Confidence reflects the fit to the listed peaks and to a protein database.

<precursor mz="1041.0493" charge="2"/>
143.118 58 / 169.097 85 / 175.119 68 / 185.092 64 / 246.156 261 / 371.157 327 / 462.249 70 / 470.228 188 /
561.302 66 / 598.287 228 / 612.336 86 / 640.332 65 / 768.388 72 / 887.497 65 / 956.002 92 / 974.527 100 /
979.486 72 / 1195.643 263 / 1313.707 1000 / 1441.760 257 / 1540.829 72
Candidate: GLPSGEVQPEISVQVSLDAR - 90%
Mods: none; Formula: C89H149N25O32; Monoisotopic mass: 2080.0800 Da; Precursor error: +1.9 ppm; Intensity explained: 86%; Backbone bonds with an ion: 9 of 19; From protein: Protein-export protein SecB (secB, A1B5S4); Residues: 48-67; Measured neutral mass: 2080.084 Da; Order taken from the database: G1-L2, P3-E6, P9-I11, V13-V15, S16-D18
What each peak is:
143.118 58 (a2) / 169.097 85 (?) / 175.119 68 (y1) / 185.092 64 (internal-PS) / 246.156 261 (y2) / 371.157 327 (internal-PSGE) / 462.249 70 (?) / 470.228 188 (internal-PSGEV) /
561.302 66 (y5) / 598.287 228 (internal-PSGEVQ) / 612.336 86 (a7) / 640.332 65 (b7) / 768.388 72 (b8) / 887.497 65 (y8) / 956.002 92 (y18^2+) / 974.527 100 (y9) /
979.486 72 (?) / 1195.643 263 (?) / 1313.707 1000 (y12) / 1441.760 257 (y13) / 1540.829 72 (y14)

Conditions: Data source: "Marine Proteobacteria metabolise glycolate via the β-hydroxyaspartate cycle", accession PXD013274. Material from Paracoccus denitrificans PD1222 was analysed. Conditions of this sample: strain: PD1222; material: cells; time: mid-exponential phase; extract: SDS lysate, tryptic peptides (SP3). The digesting enzyme was trypsin. Measurements were performed with Q Exactive as the instrument.